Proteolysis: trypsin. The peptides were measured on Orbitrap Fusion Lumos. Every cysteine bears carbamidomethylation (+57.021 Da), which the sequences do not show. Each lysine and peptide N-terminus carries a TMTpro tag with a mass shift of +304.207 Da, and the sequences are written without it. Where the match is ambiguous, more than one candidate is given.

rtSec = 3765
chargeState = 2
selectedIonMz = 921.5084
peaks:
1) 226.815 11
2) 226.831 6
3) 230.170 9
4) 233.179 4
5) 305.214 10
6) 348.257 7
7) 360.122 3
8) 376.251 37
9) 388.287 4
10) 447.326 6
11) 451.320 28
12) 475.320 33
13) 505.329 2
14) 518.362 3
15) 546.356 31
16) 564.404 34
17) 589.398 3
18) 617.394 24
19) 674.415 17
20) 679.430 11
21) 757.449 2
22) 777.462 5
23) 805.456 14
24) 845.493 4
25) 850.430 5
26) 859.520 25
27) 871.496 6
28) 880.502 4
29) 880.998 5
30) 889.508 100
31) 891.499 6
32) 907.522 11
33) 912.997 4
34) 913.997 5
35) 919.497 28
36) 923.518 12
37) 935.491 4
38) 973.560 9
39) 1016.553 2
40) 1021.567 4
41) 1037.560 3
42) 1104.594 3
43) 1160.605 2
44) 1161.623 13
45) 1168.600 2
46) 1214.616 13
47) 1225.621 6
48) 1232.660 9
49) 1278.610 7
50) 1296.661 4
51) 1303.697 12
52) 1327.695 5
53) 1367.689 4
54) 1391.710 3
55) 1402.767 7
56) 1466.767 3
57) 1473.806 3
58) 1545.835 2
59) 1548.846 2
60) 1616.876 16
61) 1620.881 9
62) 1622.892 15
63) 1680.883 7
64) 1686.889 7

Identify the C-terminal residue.
Lysine, symbol K.

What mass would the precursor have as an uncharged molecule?
First m/z − 1.00728, then × 2: 1841.002 Da.

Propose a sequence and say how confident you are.
AVAAGMNPM[Oxidation]DLK (confidence 99%)

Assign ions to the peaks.
precursor-CH4SO^2+ = 889.51 | b1 = 376.25 | y2 = 564.40 | b2 = 475.32 | b3 = 546.36 | y1 = 451.32 | b7 = 919.50 | y5-CH4SO = 859.52 | b4 = 617.39 | b5 = 674.42 | b6 = 805.46 | y8-CH4SO = 1161.62 | b10-CH4SO = 1214.62 | y5 = 923.52 | y10-CH4SO = 1303.70 | y3 = 679.43 | whole tag = 305.21 | y6-CH4SO = 973.56 | y9-CH4SO = 1232.66 | a1 = 348.26 | y11-CH4SO = 1402.77 | b10 = 1278.61 | a7 = 891.50 | y8 = 1225.62 | a2 = 447.33 | b11-CH4SO = 1327.70 | a6 = 777.46 | y10 = 1367.69 | precursor-NH3^2+ = 913.00 | y9 = 1296.66 | y6 = 1037.56 | a3 = 518.36 | int PM[Oxidation]D = 360.12 | a4 = 589.40 | y11 = 1466.77 | b8 = 1016.55 | y7 = 1168.60

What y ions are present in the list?
y1, y2, y3, y5, y6, y7, y8, y9, y10 and y11.

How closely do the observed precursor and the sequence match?
Calculated m/z 921.5091 implies an error of -0.7 ppm.

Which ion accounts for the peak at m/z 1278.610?
That peak, m/z 1278.610, is b10: the first 10 residues (AVAAGMNPMD), charge 1+.

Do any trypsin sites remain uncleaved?
There are none.